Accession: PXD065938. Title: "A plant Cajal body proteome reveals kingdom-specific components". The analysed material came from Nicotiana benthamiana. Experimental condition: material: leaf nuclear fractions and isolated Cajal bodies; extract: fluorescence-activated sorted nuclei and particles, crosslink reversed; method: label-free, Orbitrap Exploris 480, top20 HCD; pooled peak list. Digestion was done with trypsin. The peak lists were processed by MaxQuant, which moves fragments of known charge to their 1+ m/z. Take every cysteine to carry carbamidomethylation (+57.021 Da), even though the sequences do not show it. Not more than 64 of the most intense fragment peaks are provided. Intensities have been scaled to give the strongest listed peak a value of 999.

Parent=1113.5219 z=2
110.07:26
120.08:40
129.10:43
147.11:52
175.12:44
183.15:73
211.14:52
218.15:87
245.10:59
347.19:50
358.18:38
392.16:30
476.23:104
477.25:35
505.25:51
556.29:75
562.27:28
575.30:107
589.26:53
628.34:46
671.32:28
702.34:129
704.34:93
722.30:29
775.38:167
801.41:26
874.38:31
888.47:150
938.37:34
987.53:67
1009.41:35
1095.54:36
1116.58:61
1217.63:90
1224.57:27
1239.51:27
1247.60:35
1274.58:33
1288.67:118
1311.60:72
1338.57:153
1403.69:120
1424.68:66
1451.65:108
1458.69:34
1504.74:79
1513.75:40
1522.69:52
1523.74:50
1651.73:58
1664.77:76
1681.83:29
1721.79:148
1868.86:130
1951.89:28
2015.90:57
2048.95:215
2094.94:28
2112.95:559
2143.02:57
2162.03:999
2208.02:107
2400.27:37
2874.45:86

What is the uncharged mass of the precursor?
Mass (neutral) 2225.029 Da, computed as (m/z − 1.00728) × 2.

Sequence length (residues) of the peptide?
It contains 20 residues.

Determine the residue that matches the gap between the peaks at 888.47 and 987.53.
The peaks are 99.06 apart, matching valine (V) with residue mass 99.07.

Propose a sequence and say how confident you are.
LPM[Oxidation]FGCTDATQ[Deamidated]VLAEVEEAK, probability 0.99

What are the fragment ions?
  147.11 y(1) +K
  218.15 y(2) +A
  347.19 y(3) +E
  476.23 y(4) +E
  575.30 y(5) +V
  704.34 y(6) +E
  775.38 y(7) +A
  888.47 y(8) +L
  987.53 y(9) +V
  1116.58 y(10) +Q[Deamidated]
  1217.63 y(11) +T
  1288.67 y(12) +A
  1403.69 y(13) +D
  702.34 y(13) 2+
  1504.74 y(14) +T
  1664.77 y(15) +C
  1721.79 y(16) +G
  1868.86 y(17) +F
  2015.90 y(18) +M[Oxidation]
  2112.95 y(19) +P
  211.14 b(2) +LP
  358.18 b(3) +M[Oxidation]
  505.25 b(4) +F
  562.27 b(5) +G
  722.30 b(6) +C
  938.37 b(8) +TD
  1009.41 b(9) +A
  1239.51 b(11) +TQ[Deamidated]
  1338.57 b(12) +V
  1451.65 b(13) +L
  1522.69 b(14) +A
  1651.73 b(15) +E
  129.10 y(1)-H2O
  1951.89 y(18)-CH4SO
  2048.95 y(19)-CH4SO
  2094.94 y(19)-H2O
  874.38 b(8)-CH4SO
  1274.58 b(12)-CH4SO
  1458.69 b(14)-CH4SO
  183.15 a(2)
  477.25 a(4)
  245.10 int. PM[Oxidation]
  392.16 int. PM[Oxidation]F
  120.08 F immonium

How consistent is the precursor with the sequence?
A theoretical m/z of 1113.5189 puts the error at +2.7 ppm.

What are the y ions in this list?
y1, y2, y3, y4, y5, y6, y7, y8, y9, y10, y11, y12, y13, y14, y15, y16, y17, y18 and y19.

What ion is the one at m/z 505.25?
m/z 505.25 is assigned as b(4), that is, the first 4 residues (LPMF), charge 1+.

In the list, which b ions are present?
b2, b3, b4, b5, b6, b8, b9, b11, b12, b13, b14 and b15.